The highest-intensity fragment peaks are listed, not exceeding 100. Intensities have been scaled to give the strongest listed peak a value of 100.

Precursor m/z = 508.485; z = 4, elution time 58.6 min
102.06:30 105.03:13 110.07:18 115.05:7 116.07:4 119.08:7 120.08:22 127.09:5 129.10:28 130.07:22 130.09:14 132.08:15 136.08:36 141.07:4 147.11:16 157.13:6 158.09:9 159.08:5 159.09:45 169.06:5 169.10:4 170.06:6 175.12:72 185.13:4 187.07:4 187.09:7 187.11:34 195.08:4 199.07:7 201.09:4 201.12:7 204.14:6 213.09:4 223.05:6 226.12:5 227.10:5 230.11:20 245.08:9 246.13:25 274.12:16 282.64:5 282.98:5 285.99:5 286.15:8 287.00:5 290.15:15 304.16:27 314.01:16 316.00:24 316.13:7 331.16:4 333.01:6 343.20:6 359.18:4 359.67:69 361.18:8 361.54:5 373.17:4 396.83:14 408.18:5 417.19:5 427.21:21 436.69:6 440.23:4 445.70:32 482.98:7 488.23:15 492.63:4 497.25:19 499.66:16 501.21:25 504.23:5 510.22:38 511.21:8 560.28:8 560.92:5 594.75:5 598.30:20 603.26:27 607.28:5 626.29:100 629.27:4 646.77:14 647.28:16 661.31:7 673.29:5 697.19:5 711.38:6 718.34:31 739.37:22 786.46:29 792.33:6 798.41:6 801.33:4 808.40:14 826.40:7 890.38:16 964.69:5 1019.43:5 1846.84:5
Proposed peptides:
* REPGGELSWEGN[+0.9840]GPHHDR, 99%
Mods: deamidation on N12; Formula: C85H123N29O30; Theoretical neutral mass: 2029.8991 Da; Protein's organism: Homo sapiens; Measured neutral mass: 2029.911 Da; Order not shown by the fragments: R1-E2, P3-G4
Peak assignments: immonium E at 102.06; immonium H at 110.07; internal GG at 115.05; y1-NH3 at 158.09; immonium W at 159.09; internal GE-H2O at 169.06; y1 at 175.12; internal GE at 187.07; internal LS at 201.12; internal EP at 227.10; y4-NH3²⁺ at 274.12; y4²⁺ at 282.64; b2 at 286.15; y2 at 290.15; y5²⁺ at 331.16; y6²⁺ at 359.67; b7-H2O²⁺ at 361.18; y7-H2O²⁺ at 408.18; y7²⁺ at 417.19; y3 at 427.21; y8-H2O²⁺ at 436.69; b4 at 440.23; y8²⁺ at 445.70; b5 at 497.25; y9-H2O²⁺ at 501.21; prec-NH3⁴⁺ at 504.23; y9²⁺ at 510.22; y10-NH3²⁺ at 594.75; a6 at 598.30; y10²⁺ at 603.26; b6 at 626.29; y11²⁺ at 646.77; y11²⁺ isotope at 647.28; y5 at 661.31; a7 at 711.38; y6 at 718.34; b7 at 739.37; a8 at 798.41; b8-H2O at 808.40; b8 at 826.40; y8 at 890.38; y9 at 1019.43

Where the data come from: Taxonomy: Homo sapiens. The digesting enzyme was trypsin. Peptides were fragmented with HCD.